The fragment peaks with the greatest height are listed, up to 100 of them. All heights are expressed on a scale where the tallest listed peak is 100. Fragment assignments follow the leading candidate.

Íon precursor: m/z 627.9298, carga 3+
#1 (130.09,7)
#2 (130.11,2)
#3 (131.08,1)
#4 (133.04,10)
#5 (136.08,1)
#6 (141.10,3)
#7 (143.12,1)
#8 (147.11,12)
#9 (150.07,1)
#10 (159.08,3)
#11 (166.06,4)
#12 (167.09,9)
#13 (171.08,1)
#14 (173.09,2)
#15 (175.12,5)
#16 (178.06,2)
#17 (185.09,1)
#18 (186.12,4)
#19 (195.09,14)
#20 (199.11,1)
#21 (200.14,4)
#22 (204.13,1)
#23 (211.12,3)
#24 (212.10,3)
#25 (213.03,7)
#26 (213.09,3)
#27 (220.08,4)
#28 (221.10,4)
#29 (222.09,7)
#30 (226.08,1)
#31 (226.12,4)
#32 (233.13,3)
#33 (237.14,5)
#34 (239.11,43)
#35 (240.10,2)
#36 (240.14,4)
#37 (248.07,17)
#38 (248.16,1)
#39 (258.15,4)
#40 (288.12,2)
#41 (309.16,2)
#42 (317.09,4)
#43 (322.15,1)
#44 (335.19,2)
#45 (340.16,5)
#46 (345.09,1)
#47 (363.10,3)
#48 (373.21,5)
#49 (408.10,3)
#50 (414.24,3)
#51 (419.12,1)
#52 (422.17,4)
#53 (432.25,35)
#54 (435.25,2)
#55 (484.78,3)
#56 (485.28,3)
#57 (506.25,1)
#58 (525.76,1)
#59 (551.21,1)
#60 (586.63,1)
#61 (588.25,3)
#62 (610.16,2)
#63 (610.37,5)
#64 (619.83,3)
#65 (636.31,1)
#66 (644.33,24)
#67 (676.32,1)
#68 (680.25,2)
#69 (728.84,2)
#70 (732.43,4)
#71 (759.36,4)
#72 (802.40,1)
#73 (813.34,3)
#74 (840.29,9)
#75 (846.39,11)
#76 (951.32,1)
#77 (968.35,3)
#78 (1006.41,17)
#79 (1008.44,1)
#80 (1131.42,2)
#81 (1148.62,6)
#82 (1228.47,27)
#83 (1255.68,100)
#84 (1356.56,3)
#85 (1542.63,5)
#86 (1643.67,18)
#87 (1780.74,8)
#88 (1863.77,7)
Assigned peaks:
y1-NH3	130.09
immonium C(cam)	133.04
immonium Y	136.08
y1	147.11
a2	211.12
b2-H2O	221.10
b2	239.11
internal TGE	288.12
b3-H2O	322.15
b3	340.16
internal C[+57.0215]EE	419.12
y3	422.17
y4	551.21
b6-H2O	636.31
y5	680.25
y13-H2O^2	813.34
y6	840.29
y7-NH3	951.32
y7	968.35
y8	1131.42
y9	1228.47
y10	1356.56
y12	1542.63
y13	1643.67
y14	1780.74
Top candidate: THTGEKPYQC[+57.0215]EEC[+57.0215]DK, 0.99
Chemical formula: C76H116N22O30S2
Precursor mass error: +0.3 ppm
Intensity explained: 31%
Backbone bonds with an ion: 12 of 14
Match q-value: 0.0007
Species: Mus musculus
Neutral mass: 1880.768 Da
Order not fixed by the main ion series: G4-E5, C13-D14

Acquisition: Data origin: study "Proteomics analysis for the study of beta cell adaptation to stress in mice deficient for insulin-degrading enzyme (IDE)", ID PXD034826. The sample under study is from Mus musculus. Experimental condition: strain: NOD; material: pancreatic islets. For digestion, trypsin was used. MS instrument: timsTOF. Note that fragments of known charge are reported as if singly charged.